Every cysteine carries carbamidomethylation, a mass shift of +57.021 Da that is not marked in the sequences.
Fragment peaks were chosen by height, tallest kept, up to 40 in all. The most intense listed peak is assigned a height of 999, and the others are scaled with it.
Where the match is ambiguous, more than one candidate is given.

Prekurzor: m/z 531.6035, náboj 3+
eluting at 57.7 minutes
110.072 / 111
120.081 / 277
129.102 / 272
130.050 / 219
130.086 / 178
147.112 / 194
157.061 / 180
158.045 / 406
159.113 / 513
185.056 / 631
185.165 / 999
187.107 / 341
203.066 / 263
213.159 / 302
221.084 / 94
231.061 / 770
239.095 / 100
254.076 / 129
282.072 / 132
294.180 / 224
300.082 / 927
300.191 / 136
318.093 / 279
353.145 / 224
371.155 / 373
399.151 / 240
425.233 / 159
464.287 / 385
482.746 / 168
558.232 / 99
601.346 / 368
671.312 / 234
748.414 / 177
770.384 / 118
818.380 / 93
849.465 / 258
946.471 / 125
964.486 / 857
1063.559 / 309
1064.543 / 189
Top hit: N[+0.9840]DSVIVDTFHGLFK
ID confidence: 99%
Chemical formula: C73H109N17O23
Precursor error: +0.3 ppm
Bonds covered: 10 of 13
Observed mass: 1591.789 Da
Order taken from the database: N1-D2, V4-I5, G11-L12
Peaks accounted for:
147.11,y1
294.18,y2
464.29,y4
601.35,y5
748.41,y6
849.47,y7
425.23,y7^2
964.49,y8
482.75,y8^2
1063.56,y9
231.06,b2
318.09,b3
129.10,y1-H2O
130.09,y1-NH3
946.47,y8-H2O
300.08,b3-H2O
399.15,b4-H2O
203.07,a2
159.11,internal SV-CO
185.17,internal VI-CO
187.11,internal SV
213.16,internal VI
300.19,internal SVI
110.07,immonium H
120.08,immonium F

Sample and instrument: The sample under study is from Homo sapiens. Proteolysis: trypsin. Precursor fragmentation: HCD.